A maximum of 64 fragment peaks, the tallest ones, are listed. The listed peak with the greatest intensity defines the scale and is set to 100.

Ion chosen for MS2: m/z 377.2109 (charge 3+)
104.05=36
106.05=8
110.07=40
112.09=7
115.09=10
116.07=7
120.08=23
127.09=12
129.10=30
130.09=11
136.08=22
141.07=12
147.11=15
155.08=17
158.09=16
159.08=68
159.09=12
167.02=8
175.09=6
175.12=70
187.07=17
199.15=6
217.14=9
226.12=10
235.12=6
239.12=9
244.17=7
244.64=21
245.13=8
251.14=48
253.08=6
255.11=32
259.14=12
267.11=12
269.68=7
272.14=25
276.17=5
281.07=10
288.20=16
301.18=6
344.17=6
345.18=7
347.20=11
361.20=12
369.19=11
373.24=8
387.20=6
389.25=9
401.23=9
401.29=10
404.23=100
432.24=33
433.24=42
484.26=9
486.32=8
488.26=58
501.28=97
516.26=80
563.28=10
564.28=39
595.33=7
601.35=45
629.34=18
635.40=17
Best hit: DRPFLPGATR
Match confidence: 0.99
Mods: none | Monoisotopic mass: 1128.6040 Da | Share of listed intensity explained: 53% | Bond coverage: 8 of 9 | Organism: Candida albicans | Measured neutral mass: 1128.611 Da | Stretches of unproven order: D1-R2
What each peak is:
ion	m/z
imm(R-NH3)	112.09
imm(F)	120.08
internal PG-CO	127.09
internal PG	155.08
y1-NH3	158.09
y1	175.12
internal PGA	226.12
y5 2+	251.14
b2-NH3	255.11
y2-NH3	259.14
b2	272.14
y2	276.17
y3	347.20
b3	369.19
y4-NH3	387.20
internal RPF	401.23
y4	404.23
y5-NH3	484.26
a4	488.26
y5	501.28
b4	516.26
a5	601.35
b5	629.34

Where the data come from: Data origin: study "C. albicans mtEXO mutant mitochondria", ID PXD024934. The origin of the sample is Candida albicans. Recorded for this sample: material: isolated mitochondria; extract: FASP trypsin digest. Protease used: trypsin. Which instrument and fragmentation? LTQ Orbitrap Elite and HCD.